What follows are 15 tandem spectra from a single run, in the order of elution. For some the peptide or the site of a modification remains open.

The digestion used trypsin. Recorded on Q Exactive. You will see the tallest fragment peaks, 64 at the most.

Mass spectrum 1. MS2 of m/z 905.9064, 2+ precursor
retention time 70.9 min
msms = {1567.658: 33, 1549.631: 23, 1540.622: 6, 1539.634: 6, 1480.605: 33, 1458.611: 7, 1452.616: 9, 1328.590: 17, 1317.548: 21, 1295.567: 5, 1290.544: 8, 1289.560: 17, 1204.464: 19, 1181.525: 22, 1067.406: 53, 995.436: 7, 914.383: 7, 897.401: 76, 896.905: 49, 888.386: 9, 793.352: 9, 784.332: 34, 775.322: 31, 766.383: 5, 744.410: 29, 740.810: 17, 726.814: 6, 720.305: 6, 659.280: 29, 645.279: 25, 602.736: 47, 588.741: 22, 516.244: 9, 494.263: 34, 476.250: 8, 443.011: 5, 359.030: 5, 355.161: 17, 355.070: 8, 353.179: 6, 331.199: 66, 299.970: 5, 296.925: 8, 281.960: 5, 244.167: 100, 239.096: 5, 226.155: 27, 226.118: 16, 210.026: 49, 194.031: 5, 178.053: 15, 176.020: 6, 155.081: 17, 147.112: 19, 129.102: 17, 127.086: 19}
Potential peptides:
1) GPAEQFGENDHIYSPK + a sodium ion in place of a proton (+21.982 Da) (site open) (prob. 85%)
Explained peaks: a2 (127.086); y1-H2O (129.102); y1 (147.112); b2 (155.081); b3 (226.118); y2-H2O (226.155); y2 (244.167); y3 (331.199); b4 (355.161); y4-H2O (476.250); y4 (494.263); b11++ (602.736); b12++ (659.280); y12-NH3++ (720.305); b13++ (740.810); y6 (744.410); b14-H2O++ (775.322); b14++ (784.332); y13++ (793.352); p-H2O++ (896.905); p-NH3++ (897.401); b10 (1067.406); y10 (1181.525); b11 (1204.464); a12 (1289.560); b12 (1317.548); y11 (1328.590); a13 (1452.616); b13 (1480.605); b14-H2O (1549.631); b14 (1567.658)

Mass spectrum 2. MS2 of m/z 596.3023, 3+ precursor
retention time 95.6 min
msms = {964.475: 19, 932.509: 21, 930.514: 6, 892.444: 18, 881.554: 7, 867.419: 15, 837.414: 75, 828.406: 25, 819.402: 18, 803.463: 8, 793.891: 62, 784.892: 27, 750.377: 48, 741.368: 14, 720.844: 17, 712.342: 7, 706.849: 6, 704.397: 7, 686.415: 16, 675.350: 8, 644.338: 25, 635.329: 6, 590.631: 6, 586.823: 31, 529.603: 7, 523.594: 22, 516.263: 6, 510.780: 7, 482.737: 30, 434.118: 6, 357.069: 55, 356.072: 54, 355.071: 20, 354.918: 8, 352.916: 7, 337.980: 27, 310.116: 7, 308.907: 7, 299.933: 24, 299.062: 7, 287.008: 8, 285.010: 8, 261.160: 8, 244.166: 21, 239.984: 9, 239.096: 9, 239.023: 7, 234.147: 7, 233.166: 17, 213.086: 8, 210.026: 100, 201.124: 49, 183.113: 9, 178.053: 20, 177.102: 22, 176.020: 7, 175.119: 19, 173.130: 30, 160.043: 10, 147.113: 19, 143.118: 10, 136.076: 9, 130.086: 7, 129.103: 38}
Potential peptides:
1) LSSPDDHVVLPEIISK plus a calcium ion in place of two protons (+37.947 Da), site not determined (prob. 90%)
Explained peaks: y1-H2O (129.103); y1-NH3 (130.086); y1 (147.113); a2 (173.130); b2-H2O (183.113); b2 (201.124); y2 (234.147); y14+++ (529.603); p-NH3+++ (590.631); y11-H2O++ (635.329); y11++ (644.338); y6 (686.415); b13++ (720.844); y13-H2O++ (741.368); y13++ (750.377); y14-H2O++ (784.892); y14++ (793.891); y15-H2O++ (828.406); y15++ (837.414); y8-NH3 (881.554)

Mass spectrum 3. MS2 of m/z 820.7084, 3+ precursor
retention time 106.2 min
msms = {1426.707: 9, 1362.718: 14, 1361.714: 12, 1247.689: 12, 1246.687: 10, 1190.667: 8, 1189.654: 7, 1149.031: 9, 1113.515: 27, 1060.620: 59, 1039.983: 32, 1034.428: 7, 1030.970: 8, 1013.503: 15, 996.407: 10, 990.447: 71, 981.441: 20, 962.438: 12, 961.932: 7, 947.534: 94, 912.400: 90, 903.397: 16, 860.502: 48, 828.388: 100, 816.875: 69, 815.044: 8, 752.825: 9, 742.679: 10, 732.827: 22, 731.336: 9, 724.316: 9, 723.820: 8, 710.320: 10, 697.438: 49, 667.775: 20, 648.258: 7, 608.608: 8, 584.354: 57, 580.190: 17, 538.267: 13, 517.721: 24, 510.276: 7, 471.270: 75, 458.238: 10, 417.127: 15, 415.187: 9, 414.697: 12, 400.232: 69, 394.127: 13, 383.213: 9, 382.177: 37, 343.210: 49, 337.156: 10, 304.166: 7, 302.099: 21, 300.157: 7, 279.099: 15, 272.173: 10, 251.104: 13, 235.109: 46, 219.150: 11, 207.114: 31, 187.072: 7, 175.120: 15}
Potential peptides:
1) YAFVGVPFDEGNIGKPGSEDAPR + a calcium ion in place of two protons (+37.947 Da) (site open) (prob. 90%)
Explained peaks: y1 (175.120); int EG (187.072); a2 (207.114); b2 (235.109); y2 (272.173); int FVG (304.166); y3 (343.210); b3 (382.177); y8++ (414.697); y4 (458.238); a5 (510.276); b5 (538.267); y7 (731.336); y21+++ (742.679); p-NH3+++ (815.044); b15++ (816.875); y8 (828.388); y17-H2O++ (903.397); y17++ (912.400); y18++ (961.932); y18++ M+1 (962.438); y19-H2O++ (981.441); y19++ (990.447); y10 (1013.503); y20-H2O++ (1030.970); b9 (1034.428); y20++ (1039.983); y21++ (1113.515); y22++ (1149.031); y14 (1426.707)

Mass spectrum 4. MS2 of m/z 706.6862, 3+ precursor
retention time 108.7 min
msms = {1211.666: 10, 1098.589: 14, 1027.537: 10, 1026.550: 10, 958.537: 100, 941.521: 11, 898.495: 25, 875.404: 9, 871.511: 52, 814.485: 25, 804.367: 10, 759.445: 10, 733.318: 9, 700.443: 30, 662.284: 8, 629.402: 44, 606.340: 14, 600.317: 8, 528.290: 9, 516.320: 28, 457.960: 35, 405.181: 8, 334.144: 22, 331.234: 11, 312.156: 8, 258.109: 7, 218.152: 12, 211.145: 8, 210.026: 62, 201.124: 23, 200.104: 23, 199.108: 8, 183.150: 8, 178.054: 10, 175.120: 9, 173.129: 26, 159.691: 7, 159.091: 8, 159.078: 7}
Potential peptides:
1) ADFAQEAAAN[Deamidated]GISGNALNALAK (prob. 90%)
Mods: deamidation on N10
Explained peaks: a2 (159.078); int AQ (200.104); y2-NH3 (201.124); y2 (218.152); int QE (258.109); y3 (331.234); b3 (334.144); b4 (405.181); y5 (516.320); y6 (629.402); b6 (662.284); y7 (700.443); b7 (733.318); b8 (804.367); y8 (814.485); y9 (871.511); b9 (875.404); y10-NH3 (941.521); y10 (958.537)

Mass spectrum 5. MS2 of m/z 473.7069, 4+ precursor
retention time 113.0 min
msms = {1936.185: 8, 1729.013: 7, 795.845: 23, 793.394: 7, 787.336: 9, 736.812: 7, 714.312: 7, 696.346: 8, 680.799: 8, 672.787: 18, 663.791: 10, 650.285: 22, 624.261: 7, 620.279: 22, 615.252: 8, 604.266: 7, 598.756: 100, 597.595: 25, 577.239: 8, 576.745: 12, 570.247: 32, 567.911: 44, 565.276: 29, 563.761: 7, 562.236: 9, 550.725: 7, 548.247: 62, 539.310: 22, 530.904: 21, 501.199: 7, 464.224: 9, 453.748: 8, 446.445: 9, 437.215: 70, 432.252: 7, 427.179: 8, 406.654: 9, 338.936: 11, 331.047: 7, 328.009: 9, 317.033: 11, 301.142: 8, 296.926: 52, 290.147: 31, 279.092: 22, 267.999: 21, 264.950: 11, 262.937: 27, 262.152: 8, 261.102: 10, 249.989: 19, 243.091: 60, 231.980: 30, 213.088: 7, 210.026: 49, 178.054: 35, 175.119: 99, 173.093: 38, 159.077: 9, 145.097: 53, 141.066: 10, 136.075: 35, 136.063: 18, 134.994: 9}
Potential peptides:
1) TAETELEVVEGMQFDR and a calcium ion in place of two protons (+37.947 Da), position not fixed by the fragments (prob. 90%)
Explained peaks: a2 (145.097); b2 (173.093); y1 (175.119); y2 (290.147); y3 (437.215); y8-H2O++ (501.199); y4-NH3 (548.247); y4 (565.276); y10-H2O++ (615.252); y10++ (624.261); y11++ (680.799); y12-NH3++ (736.812); y13-NH3++ (787.336); y13++ (795.845)

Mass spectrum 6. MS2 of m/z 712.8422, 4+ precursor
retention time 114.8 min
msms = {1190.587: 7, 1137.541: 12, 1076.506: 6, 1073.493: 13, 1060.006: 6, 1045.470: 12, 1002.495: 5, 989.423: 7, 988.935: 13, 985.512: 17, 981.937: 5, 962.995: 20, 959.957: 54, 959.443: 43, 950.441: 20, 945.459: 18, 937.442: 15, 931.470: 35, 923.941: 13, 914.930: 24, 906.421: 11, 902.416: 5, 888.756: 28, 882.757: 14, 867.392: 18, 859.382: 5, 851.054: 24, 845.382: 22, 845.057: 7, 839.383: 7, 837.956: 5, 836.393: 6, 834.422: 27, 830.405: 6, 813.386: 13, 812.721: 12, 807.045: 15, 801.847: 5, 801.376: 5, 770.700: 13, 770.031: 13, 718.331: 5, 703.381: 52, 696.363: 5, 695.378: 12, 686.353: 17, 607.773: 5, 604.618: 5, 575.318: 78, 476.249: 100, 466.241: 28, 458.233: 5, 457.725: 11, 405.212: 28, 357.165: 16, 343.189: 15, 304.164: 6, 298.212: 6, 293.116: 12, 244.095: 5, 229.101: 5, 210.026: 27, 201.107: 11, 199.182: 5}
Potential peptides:
1) ALIDQGVDIITQHTDSTAPMQVATER plus a calcium ion in place of two protons (+37.947 Da), site not determined (prob. 90%)
Explained peaks: int PM-CO (201.107); int PM (229.101); int DQ (244.095); b3 (298.212); y2 (304.164); y6-H2O++ (343.189); y3 (405.212); y8-NH3++ (457.725); y4-H2O (458.233); y8++ (466.241); y4 (476.249); y5 (575.318); y6-NH3 (686.353); y6 (703.381); y21+++ (770.031); y22+++ (812.721); y7 (834.422); y15++ (836.393); y23+++ (851.054); y24+++ (888.756); b17-H2O++ (914.930); b17++ (923.941); y8 (931.470); b9-H2O (945.459); b18-H2O++ (950.441); b18++ (959.443); y9 (1002.495); b20++ (1073.493); y19++ (1076.506); b21++ (1137.541); y11 (1190.587)

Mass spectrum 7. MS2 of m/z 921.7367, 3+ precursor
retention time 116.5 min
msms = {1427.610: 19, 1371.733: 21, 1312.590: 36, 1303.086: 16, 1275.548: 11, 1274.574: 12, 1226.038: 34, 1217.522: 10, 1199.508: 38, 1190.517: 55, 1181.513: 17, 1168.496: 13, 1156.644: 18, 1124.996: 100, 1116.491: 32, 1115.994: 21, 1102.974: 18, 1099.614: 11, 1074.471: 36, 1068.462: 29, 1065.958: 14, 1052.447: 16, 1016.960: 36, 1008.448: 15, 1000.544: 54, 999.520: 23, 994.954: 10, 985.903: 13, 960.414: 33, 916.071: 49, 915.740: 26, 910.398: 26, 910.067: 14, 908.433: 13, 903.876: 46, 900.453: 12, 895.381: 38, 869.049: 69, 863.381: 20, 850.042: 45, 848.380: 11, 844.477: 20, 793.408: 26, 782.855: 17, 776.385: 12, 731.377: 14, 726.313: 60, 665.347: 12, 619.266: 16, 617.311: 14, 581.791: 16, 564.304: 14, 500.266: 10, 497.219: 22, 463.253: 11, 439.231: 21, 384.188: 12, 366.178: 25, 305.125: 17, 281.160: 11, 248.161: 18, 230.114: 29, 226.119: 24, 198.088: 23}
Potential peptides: no reliable match

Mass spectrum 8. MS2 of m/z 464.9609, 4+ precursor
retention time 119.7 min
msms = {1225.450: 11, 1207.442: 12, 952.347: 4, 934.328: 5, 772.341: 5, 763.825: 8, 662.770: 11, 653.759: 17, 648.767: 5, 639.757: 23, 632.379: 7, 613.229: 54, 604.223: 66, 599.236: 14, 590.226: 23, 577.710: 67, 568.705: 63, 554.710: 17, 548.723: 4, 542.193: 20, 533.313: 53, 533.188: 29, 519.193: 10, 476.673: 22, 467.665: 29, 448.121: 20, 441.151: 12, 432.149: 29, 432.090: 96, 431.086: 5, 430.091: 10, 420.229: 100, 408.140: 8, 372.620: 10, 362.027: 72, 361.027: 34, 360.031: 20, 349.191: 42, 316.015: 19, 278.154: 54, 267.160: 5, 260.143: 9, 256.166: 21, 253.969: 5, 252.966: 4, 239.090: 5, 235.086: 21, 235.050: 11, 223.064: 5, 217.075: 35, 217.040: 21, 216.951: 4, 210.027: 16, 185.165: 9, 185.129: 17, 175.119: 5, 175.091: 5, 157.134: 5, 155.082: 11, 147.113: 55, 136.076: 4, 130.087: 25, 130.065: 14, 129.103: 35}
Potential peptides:
1) EALDANNDAMAAVIAAMK with a calcium ion in place of two protons (+37.947 Da) (unlocalised) (prob. 40%)
Explained peaks: y1-H2O (129.103); y1-NH3 (130.087); y1 (147.113); int IAA (256.166); y2-H2O (260.143); y5++ (267.160); y2 (278.154); y3 (349.191); y4 (420.229); y5 (533.313); y6 (632.379); y15-NH3++ (763.825); y15++ (772.341); b9-H2O (934.328); b12-H2O (1207.442); b12 (1225.450)

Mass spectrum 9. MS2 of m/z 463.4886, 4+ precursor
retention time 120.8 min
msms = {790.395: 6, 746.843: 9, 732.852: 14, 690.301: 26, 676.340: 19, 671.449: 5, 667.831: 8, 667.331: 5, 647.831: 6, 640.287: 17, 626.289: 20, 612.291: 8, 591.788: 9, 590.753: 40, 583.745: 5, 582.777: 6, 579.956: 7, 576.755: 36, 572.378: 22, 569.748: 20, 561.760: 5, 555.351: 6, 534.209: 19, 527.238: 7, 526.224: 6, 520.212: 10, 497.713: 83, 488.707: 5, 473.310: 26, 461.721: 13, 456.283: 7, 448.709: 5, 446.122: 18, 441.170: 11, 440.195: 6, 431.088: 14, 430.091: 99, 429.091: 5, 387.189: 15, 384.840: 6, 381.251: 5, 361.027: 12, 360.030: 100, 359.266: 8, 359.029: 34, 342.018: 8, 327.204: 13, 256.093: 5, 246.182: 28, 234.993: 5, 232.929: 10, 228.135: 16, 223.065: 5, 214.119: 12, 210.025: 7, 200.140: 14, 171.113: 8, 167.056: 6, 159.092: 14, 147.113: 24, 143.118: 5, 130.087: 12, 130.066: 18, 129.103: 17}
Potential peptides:
1) IGTDLGLGNDWVVNIVK with a calcium ion in place of two protons (+37.947 Da); the site is not settled (prob. 90%)
Explained peaks: y1-H2O (129.103); y1-NH3 (130.087); a2 (143.118); y1 (147.113); imm. W (159.092); b2 (171.113); int GLG (228.135); y2 (246.182); int VNI (327.204); y3 (359.266); b4 (387.189); y4-NH3 (456.283); y4 (473.310); y5-NH3 (555.351); y5 (572.378); y10-NH3++ (582.777); y11++ (647.831); y12-H2O++ (667.331); y12-NH3++ (667.831); y6 (671.449); y12++ (676.340); y14++ (790.395)

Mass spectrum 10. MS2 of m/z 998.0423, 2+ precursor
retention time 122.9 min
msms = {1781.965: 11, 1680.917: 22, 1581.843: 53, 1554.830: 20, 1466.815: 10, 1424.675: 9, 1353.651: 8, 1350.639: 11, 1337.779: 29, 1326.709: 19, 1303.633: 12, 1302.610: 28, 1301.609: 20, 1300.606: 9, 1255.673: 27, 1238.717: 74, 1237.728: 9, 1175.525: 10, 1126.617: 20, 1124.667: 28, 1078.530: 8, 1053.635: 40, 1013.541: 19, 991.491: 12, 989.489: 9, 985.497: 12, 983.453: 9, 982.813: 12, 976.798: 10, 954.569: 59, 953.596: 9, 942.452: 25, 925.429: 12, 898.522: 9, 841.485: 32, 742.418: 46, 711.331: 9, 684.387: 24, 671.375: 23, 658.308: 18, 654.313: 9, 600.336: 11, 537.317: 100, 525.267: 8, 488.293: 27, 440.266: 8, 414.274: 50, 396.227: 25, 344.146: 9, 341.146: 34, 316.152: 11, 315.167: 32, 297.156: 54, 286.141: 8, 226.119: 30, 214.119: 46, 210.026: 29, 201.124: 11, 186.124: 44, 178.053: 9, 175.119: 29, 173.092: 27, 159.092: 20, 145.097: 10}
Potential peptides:
1) NVTVDEVNAVLVAAAN[Deamidated]GPLK (prob. 98%)
Mods: deamidation on N16
Explained peaks: a2 (186.124); int VT (201.124); b2 (214.119); b3-H2O (297.156); b3 (315.167); int TVD (316.152); int AN[Deamidated]GP (341.146); int VDE (344.146); b4-H2O (396.227); y4 (414.274); y6 (600.336); b6 (658.308); y7 (671.375); y8 (742.418); y9 (841.485); b9-NH3 (925.429); b9 (942.452); y10 (954.569); y11 (1053.635); y12 (1124.667); y13 (1238.717); y14 (1337.779); y15 (1466.815); b16 (1581.843); y17 (1680.917); y18 (1781.965)

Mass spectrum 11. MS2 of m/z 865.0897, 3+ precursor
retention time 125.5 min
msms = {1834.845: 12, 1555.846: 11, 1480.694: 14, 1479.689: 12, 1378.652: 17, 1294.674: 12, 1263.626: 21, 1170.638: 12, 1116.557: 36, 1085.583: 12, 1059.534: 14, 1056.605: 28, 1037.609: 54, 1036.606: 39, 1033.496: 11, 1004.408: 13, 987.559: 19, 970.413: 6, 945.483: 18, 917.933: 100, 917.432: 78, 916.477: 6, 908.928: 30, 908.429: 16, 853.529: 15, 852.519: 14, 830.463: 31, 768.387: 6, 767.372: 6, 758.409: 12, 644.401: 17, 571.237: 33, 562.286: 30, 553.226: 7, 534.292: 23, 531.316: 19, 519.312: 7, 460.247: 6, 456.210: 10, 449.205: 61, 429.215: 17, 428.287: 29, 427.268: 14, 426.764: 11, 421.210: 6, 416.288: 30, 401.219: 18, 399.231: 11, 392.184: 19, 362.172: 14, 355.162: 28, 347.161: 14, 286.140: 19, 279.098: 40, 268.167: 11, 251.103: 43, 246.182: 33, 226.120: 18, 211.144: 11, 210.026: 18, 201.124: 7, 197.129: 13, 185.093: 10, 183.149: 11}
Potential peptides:
1) DYLGLPVPGAETDFGNDGEIDGIVK via the M+2 peak (prob. 99%)
Mods: none
Explained peaks: int LP-CO (183.149); int PV (197.129); int LP (211.144); int PGA (226.120); y2 (246.182); a2 (251.103); int GLP (268.167); b2 (279.098); int IDG (286.140); int PGAE (355.162); b3 (392.184); y4 (416.288); a4 (421.210); b4 (449.205); int PGAET (456.210); y5 (531.316); a5 (534.292); b5 (562.286); int PGAETD (571.237); y6 (644.401); b7 (758.409); y8 (830.463); y18-H2O++ (908.429); y18-H2O++ M+1 (908.928); y18++ (917.432); y18++ M+1 (917.933); y9 (945.483); y10 (1059.534); y11 (1116.557); y12 (1263.626); y13 (1378.652); y14 (1479.689); y14 M+1 (1480.694)

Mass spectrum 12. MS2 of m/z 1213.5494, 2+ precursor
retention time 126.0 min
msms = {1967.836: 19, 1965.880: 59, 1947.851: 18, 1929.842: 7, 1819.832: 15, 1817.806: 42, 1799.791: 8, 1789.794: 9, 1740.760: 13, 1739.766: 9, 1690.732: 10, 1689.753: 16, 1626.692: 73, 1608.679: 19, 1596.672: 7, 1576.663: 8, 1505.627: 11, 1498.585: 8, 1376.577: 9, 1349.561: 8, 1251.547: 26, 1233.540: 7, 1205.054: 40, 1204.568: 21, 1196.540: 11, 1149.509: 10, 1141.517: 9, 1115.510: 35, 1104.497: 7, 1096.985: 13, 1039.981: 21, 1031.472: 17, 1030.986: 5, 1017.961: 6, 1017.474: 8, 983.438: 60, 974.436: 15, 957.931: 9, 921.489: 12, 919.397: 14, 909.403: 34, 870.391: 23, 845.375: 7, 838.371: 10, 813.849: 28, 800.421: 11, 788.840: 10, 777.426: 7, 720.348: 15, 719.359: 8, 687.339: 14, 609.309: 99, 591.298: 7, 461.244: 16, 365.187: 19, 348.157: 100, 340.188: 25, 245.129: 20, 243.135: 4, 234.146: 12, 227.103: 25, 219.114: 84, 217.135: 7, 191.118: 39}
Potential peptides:
1) AFELPELPYDYEALQPFMSK with a calcium ion in place of two protons (+37.947 Da) (unlocalised) (prob. 90%)
Explained peaks: a2 (191.118); int PF-CO (217.135); b2 (219.114); int PE (227.103); y2 (234.146); int EL (243.135); int PF (245.129); int ELP (340.188); b3 (348.157); y3 (365.187); b4 (461.244); y5-H2O (591.298); y5 (609.309); b6 (687.339); y6-H2O (719.359); y6-NH3 (720.348); b7 (800.421); y13++ (813.849); y14++ (870.391); y8 (921.489); y16-H2O++ (974.436); y16++ (983.438); y17-H2O++ (1030.986); y17-NH3++ (1031.472); y17++ (1039.981); y18++ (1104.497); p-NH3++ (1205.054); y10-H2O (1233.540); y10 (1251.547); b12 (1505.627); b13 (1576.663); y13-H2O (1608.679); y13 (1626.692); b14 (1689.753); y14 (1739.766); y14 M+1 (1740.760); b15-H2O (1799.791); b15 (1817.806); y16-H2O (1947.851); y16 (1965.880)

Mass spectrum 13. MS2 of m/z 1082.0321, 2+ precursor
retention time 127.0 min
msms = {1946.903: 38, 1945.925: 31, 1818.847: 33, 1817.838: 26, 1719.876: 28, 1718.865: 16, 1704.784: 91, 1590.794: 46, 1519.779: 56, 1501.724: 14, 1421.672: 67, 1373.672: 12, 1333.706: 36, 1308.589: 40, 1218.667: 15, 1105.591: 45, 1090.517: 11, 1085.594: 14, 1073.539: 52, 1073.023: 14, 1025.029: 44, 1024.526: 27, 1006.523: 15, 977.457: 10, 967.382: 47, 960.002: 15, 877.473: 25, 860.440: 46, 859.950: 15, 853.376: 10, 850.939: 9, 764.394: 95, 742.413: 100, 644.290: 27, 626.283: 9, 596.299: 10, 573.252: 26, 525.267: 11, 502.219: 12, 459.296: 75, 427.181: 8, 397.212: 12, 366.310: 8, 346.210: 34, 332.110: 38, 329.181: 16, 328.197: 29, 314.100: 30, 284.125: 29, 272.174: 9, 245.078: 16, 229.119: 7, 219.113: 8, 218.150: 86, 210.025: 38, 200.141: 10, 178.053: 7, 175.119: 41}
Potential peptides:
1) DESLGAAWDIVEIPADLQAK and a sodium ion in place of a proton (+21.982 Da), position not fixed by the fragments (prob. 90%)
Explained peaks: y2-H2O (200.141); y2 (218.150); int DI (229.119); b2 (245.078); b3-H2O (314.100); y3-H2O (328.197); y3-NH3 (329.181); b3 (332.110); y3 (346.210); b4-H2O (427.181); y4 (459.296); b5 (502.219); b6 (573.252); y5 (596.299); b7-H2O (626.283); b7 (644.290); y7 (764.394); y16-H2O++ (850.939); y16++ (859.950); y8-NH3 (860.440); y8 (877.473); y18++ (960.002); y9 (1006.523); y19++ (1024.526); y19++ M+1 (1025.029); p-H2O++ (1073.023); p-NH3++ (1073.539); y10 (1105.591); y11 (1218.667); y12 (1333.706); y13 (1519.779); b16 (1704.784); y16 (1718.865); y16 M+1 (1719.876); b17 (1817.838); b17 M+1 (1818.847); b18 (1945.925)

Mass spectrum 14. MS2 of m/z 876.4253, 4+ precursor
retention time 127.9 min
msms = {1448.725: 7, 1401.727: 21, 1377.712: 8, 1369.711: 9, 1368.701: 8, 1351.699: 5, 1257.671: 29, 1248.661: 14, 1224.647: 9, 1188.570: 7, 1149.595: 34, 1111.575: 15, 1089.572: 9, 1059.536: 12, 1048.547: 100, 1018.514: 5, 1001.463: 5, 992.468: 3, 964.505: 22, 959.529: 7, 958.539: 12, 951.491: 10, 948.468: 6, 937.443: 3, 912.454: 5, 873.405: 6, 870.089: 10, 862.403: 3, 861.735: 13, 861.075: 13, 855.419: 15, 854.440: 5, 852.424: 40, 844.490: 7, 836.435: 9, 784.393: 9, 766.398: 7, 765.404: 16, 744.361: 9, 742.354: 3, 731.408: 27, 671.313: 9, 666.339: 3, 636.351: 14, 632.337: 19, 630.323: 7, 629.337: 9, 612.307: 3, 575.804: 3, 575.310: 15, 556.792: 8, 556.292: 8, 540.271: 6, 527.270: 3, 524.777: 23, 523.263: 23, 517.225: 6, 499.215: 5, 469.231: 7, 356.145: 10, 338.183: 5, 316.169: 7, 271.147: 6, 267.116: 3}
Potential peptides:
1) AIMPEELAGFEQC[Carbamidomethyl]FLSGTAAEVTPVSEIGQYR via the M+2 peak (prob. 98%)
Mods: carbamidomethylation on C13
Explained peaks: b3 (316.169); y2 (338.183); int PEE (356.145); int PEEL (469.231); y4 (523.263); y9++ (524.777); int PEELA (540.271); y10++ (575.310); y5 (636.351); b6 (671.313); y6 (765.404); b7 (784.393); y7 (852.424); b8 (855.419); b9 (912.454); y8 (951.491); y9 (1048.547); b10 (1059.536); y10 (1149.595); b11 (1188.570); y11 (1248.661); y12 (1377.712); y13 (1448.725)

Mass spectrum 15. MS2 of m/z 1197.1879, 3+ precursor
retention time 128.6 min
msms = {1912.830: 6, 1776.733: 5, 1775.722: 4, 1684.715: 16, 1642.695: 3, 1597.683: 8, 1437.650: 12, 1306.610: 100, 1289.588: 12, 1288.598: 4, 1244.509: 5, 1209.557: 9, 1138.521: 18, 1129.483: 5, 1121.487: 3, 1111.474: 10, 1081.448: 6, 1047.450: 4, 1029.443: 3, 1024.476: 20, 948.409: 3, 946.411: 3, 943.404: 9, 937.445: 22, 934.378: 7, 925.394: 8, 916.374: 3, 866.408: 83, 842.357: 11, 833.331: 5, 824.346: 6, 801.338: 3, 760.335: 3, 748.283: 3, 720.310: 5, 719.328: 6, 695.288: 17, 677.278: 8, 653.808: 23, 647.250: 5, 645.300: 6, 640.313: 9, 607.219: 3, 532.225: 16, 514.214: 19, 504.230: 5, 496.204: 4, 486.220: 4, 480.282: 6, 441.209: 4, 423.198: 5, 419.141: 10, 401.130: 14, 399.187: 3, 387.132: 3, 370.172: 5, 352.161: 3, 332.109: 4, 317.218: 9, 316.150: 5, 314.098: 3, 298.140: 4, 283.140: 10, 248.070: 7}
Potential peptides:
1) DTDSLYFTWDTDSIDISC[Carbamidomethyl]M[Oxidation]PANSAPEC[Carbamidomethyl]YGLK via the M+1 peak (prob. 50%)
2) DTDSLYFTW[Oxidation]DTDSIDISC[Carbamidomethyl]MPANSAPEC[Carbamidomethyl]YGLK via the M+1 peak (prob. 35%)
The fragments leave the site open.
Explained peaks for the leading candidate: int SC[Carbamidomethyl] (248.070); int PAN (283.140); int APE (298.140); b3-H2O (314.098); int DSL (316.150); y3 (317.218); b3 (332.109); int PANS (370.172); int PEC[Carbamidomethyl] (387.132); b4-H2O (401.130); b4 (419.141); int PANSA (441.209); y4 (480.282); y9-NH3++ (504.230); b5-H2O (514.214); b5 (532.225); int PEC[Carbamidomethyl]YG (607.219); y5 (640.313); y12-NH3++ (645.300); y12++ (653.808); b6-H2O (677.278); b6 (695.288); b7-H2O (824.346); b7 (842.357); y7 (866.408); b8-H2O (925.394); y8 (937.445); b8 (943.404); y9 (1024.476); b9-H2O (1111.474); y10-NH3 (1121.487); b9 (1129.483); y10 (1138.521); y11 (1209.557); b10 (1244.509); y12-H2O (1288.598); y12-NH3 (1289.588); y12 (1306.610); b14-H2O (1642.695); b15 (1775.722); b15 M+1 (1776.733)